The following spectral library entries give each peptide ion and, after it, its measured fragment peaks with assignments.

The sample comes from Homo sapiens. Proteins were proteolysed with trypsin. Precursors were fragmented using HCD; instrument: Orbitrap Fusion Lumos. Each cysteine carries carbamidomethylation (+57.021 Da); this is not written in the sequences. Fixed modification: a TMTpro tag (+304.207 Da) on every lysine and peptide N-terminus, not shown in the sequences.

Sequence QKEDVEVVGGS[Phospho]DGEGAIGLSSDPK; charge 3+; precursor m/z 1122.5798
110.0712 40
136.0756 33
138.0548 122
141.1021 57
155.0815 36
167.0813 43
168.0655 55
169.0970 81
175.1188 33
181.5809 47
185.0921 35 int(DP-28)
190.0534 28
195.0764 34
199.1078 57
204.0865 53
209.0917 30
213.0869 27 int(DP)
226.1184 42
227.1024 57
230.1700 229
232.1772 27
233.1801 103
240.1340 59
241.0816 64
258.1082 27 int(EGA)
270.1450 29
298.1396 55
305.2143 295 intact tag
323.2249 58
388.2878 191
433.2726 40 b(1)
451.3197 234 y(1)
461.3035 29
485.1626 31
547.3707 53
548.3726 999 y(2)
555.3257 122 b(4)^2
562.3519 52 int(KE)
595.2095 37
604.8591 62 b(5)^2
655.3834 76
663.4005 33 y(3)
668.8788 31
669.3809 282 b(6)^2
704.9186 33
718.9156 185 b(7)^2
750.4322 60 y(4)
768.4506 73 b(8)^2
784.8293 34
796.9606 45 b(9)^2
801.2298 34
837.4641 31 y(5)
917.4943 48 b(12)-98^2
949.5063 30
1007.5681 66 y(7)
1010.5267 32 b(14)-98^2
1029.6129 28
1109.6437 70 b(4)
1177.6190 34
1208.7120 35 b(5)
1337.7538 101 b(6)
1387.9933 29
1436.8181 54 b(7)
1535.8857 42 b(8)
Conf.: very high